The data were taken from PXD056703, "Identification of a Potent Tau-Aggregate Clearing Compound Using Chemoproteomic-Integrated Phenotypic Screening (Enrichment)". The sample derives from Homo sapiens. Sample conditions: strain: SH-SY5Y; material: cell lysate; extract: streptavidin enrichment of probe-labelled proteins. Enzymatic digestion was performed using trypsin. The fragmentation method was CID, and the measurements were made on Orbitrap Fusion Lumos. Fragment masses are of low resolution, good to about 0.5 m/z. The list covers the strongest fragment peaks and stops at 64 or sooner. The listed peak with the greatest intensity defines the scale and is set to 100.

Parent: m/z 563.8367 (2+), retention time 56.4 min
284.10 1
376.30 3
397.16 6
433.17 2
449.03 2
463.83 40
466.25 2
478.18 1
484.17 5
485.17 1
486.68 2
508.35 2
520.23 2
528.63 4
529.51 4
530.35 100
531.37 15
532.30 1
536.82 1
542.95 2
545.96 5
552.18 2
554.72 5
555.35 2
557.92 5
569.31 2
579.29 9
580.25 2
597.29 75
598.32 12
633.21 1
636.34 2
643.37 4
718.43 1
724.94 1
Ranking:
1. LSPDAIPGK[TMT6plex]	99%
Bonds covered: 4 of 8
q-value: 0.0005
Source protein: Fatty acid synthase (FASN, P49327)
Residues: 1583-1591
Protein's organism: Homo sapiens
Neutral mass: 1125.659 Da
Residues the ladder does not order: L1-S2, P3-A5, P7-G8
Peak identities: y1 at 376.30, y7++ at 463.83, b5 at 484.17, b5 M+1 at 485.17, y3 at 530.35, y3 M+1 at 531.37, precursor-H2O++ at 554.72, b6-H2O at 579.29, b6-H2O M+1 at 580.25, b6 at 597.29, b6 M+1 at 598.32, y4 at 643.37